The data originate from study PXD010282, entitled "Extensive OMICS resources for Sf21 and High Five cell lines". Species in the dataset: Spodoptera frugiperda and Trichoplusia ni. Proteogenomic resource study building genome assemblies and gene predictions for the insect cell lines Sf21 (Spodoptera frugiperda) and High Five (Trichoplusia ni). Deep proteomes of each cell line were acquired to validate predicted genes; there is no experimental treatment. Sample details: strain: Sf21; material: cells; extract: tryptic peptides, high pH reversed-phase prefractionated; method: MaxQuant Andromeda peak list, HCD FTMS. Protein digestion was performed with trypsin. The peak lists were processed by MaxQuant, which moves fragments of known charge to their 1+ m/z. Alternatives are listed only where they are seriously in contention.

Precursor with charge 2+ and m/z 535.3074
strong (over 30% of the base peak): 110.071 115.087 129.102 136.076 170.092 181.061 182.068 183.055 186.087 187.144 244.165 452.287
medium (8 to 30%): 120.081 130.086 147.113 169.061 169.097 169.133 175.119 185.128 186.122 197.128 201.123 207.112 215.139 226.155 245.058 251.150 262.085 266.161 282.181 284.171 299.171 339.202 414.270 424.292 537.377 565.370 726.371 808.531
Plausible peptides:
1. NM[Oxidation]PALIGIPK - 90%
Modifications: oxidation on M2
Molecular formula: C48H84N12O13S
Calculated mass: 1068.6002 Da
Cleavages seen: 4 of 9
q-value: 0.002
Identified fragments:
ion	m/z
y1-H2O	129.102
y1-NH3	130.086
y1	147.113
y2-H2O	226.155
y2	244.165
b2-NH3	245.058
b2	262.085
y4	414.270
y8	808.531